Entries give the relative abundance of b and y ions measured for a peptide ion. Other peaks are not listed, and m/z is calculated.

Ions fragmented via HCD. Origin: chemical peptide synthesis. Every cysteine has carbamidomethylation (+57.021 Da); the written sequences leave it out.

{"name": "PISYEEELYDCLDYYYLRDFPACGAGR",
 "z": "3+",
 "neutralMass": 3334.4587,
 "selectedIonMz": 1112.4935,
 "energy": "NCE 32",
 "mz_values": [175.1190, 211.1441, 232.1404, 298.1761, 303.1775, 360.1990, 461.2395, 590.2820, 688.3195, 691.8353, 719.3246, 835.3879, 848.3672, 854.8987, 912.4121, 950.4149, 961.4513, 1048.9695, 1106.4829, 1106.5160, 1188.0146, 1244.5566, 1309.0780, 1382.6633, 1563.1682],
 "intensity_values": [341, 985, 103, 887, 63, 138, 132, 266, 238, 73, 155, 831, 327, 999, 214, 105, 119, 546, 400, 400, 465, 418, 273, 178, 242],
 "ion": ["y1", "b2", "y2", "b3", "y3", "y4", "b4", "b5", "y7", "y12^2", "b6", "y8", "b7", "y14^2", "y15^2", "y9", "b8", "y17^2", "y18^2", "y10", "y19^2", "y20^2", "y21^2", "y12", "y25^2"]}

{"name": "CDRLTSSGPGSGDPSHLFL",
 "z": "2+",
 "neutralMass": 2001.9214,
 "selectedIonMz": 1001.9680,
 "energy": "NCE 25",
 "mz_values": [279.1703, 432.1660, 529.3133, 646.2977, 713.3981, 733.3298, 806.3444, 820.3618, 862.8865, 864.4392, 877.3832, 885.4465, 936.4207, 1031.4575, 1118.4895, 1126.5527, 1175.5110, 1183.5742, 1290.5380, 1458.6859, 1474.6227, 1611.6816],
 "intensity_values": [21, 30, 87, 56, 462, 30, 725, 77, 999, 74, 85, 32, 775, 21, 34, 25, 31, 34, 767, 23, 113, 21],
 "ion": ["y2", "b3", "y4", "b5", "y6", "b6", "b16^2", "b7", "b17^2", "y17^2", "b8", "y8", "b18^2", "b10", "b11", "y11", "b12", "y12", "b13", "y15", "b15", "b16"]}

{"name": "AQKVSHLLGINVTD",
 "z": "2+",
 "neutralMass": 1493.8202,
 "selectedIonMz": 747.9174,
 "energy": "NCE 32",
 "mz_values": [134.0448, 200.1030, 235.0925, 328.1979, 427.2664, 467.7771, 524.3191, 581.3406, 630.8748, 651.3573, 681.3986, 764.4413, 877.5254, 934.5469, 1047.6310, 1161.6738, 1260.7423],
 "intensity_values": [81, 385, 582, 73, 168, 281, 145, 999, 228, 126, 92, 289, 320, 199, 379, 282, 87],
 "ion": ["y1", "b2", "y2", "b3", "b4", "b9^2", "b10^2", "b11^2", "b12^2", "b6", "b13^2", "b7", "b8", "b9", "b10", "b11", "b12"]}